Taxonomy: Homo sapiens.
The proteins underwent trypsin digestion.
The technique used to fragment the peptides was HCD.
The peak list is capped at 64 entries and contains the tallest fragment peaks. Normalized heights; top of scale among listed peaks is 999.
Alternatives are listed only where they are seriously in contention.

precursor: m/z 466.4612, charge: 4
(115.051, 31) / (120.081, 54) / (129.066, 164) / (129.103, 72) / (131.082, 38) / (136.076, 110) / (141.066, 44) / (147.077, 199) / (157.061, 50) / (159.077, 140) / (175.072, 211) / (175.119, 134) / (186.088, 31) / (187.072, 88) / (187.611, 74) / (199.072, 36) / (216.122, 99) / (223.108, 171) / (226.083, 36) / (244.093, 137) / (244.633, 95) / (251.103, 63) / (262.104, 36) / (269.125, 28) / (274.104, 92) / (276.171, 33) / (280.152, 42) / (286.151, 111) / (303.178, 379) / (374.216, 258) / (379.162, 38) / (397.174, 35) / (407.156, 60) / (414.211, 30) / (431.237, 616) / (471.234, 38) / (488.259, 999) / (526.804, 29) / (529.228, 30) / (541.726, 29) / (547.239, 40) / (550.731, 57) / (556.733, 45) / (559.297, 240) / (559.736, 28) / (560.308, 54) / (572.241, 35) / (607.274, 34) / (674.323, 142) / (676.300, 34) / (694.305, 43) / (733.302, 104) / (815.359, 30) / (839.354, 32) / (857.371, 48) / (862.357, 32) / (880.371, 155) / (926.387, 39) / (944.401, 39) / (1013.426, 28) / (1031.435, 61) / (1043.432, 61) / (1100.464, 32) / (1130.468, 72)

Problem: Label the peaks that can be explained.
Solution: internal GG (115.051); immonium F (120.081); internal AG (129.066); internal SA-28 (131.082); immonium Y (136.076); internal SA-18 (141.066); a2 (147.077); b2-18 (157.061); internal SA (159.077); b2 (175.072); y1 (175.119); internal AGG (186.088); internal AD (187.072); y3(2+) (187.611); y4(2+) (216.122); internal SY-28 (223.108); b3-18 (244.093); y5(2+) (244.633); internal SY (251.103); b3 (262.104); internal SAD (274.104); internal FK (276.171); y6(2+) (280.152); y2-17 (286.151); y2 (303.178); y3 (374.216); b4-18 (407.156); y4-17 (414.211); y4 (431.237); y5-17 (471.234); y5 (488.259); b10-18(2+) (550.731); y6 (559.297); b10(2+) (559.736); b5 (572.241); y7 (674.323); b7 (815.359); y10-17 (944.401); b9-18 (1013.426); b9 (1031.435); b10-18 (1100.464)

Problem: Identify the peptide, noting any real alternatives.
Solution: SSSYFKDSESADAGGAQR
Est. probability: 0.99

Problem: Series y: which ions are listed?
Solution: y1, y2, y3, y4, y5, y6 and y7.

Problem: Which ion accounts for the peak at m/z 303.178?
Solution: Identity of m/z 303.178: y2 - the last 2 residues (QR), charge 1+.

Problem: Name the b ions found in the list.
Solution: b2, b3, b5, b7, b9 and b10.

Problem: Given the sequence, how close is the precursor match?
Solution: That is an error of +4.2 ppm, since the calculated m/z is 466.4592.